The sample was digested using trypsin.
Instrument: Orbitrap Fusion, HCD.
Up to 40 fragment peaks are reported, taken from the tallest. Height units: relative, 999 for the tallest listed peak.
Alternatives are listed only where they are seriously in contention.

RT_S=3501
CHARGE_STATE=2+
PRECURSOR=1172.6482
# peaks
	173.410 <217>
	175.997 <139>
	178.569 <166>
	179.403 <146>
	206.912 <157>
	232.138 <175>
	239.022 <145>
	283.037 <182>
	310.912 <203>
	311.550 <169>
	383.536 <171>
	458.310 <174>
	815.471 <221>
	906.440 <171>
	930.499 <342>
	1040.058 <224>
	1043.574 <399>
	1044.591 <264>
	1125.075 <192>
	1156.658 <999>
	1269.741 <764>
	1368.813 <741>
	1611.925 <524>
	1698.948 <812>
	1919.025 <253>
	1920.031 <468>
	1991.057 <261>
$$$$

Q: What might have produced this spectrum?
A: LIGAAGYSGWVILLDEVELIGR, probability 99%

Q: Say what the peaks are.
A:
232.138: y(2)
458.310: y(4)
815.471: y(7)
930.499: y(8)
1043.574: y(9)
1156.658: y(10)
1269.741: y(11)
1368.813: y(12)
1611.925: y(14)
1698.948: y(15)
1919.025: y(17)
1920.031: y(17) M+1

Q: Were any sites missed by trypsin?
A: No missed sites.

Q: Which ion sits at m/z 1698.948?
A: Assignment for m/z 1698.948: y(15), i.e. the last 15 residues (SGWVILLDEVELIGR), charge 1+.

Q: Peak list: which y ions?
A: y2, y4, y7, y8, y9, y10, y11, y12, y14, y15 and y17.